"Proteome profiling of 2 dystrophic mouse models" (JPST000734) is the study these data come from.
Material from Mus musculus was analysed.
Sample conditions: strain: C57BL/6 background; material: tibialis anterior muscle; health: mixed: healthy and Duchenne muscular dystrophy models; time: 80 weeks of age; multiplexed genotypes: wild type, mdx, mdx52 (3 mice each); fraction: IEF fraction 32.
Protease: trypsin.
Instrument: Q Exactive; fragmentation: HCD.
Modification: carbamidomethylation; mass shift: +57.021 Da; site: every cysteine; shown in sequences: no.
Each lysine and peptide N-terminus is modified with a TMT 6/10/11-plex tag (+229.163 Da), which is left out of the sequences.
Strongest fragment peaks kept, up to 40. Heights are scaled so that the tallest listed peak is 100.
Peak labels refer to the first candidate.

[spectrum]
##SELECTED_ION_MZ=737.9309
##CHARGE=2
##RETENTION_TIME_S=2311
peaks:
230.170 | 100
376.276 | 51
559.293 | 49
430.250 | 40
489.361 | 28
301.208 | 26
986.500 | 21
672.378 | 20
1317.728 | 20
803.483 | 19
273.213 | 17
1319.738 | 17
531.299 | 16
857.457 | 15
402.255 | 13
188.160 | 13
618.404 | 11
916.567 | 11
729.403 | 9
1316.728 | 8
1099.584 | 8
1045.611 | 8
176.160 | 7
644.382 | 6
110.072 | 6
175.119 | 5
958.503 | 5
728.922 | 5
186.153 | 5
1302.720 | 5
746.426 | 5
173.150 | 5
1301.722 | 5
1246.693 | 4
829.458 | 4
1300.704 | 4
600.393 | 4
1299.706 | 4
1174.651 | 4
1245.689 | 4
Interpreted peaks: y1 +K = 376.276, y2 +L = 489.361, y3 +E = 618.404, y5 +GQ = 803.483, y6 +L = 916.567, y7 +E = 1045.611, y8 +E = 1174.651, b1 +A = 301.208, b2 +E = 430.250, b3 +E = 559.293, b4 +L = 672.378, b5 +G = 729.403, b6 +Q = 857.457, b7 +E = 986.500, b8 +L = 1099.584, y3-H2O = 600.393, a1 = 273.213, a2 = 402.255, a3 = 531.299, a4 = 644.382, a6 = 829.458, a7 = 958.503, parent-H2O^2 = 728.922, whole tag = 230.170
Candidates, best first:
1) AEELGQELK (prob. 0.99)
Theoretical neutral mass: 1473.8445 Da | Mass error: +1.9 ppm | Intensity explained: 81% | Bond coverage: 8 of 8 | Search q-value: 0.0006 | Protein: Nuclear mitotic apparatus protein 1 (Numa1, E9Q7G0) | Protein positions: 1318-1326 | Order not fixed by the main ion series: none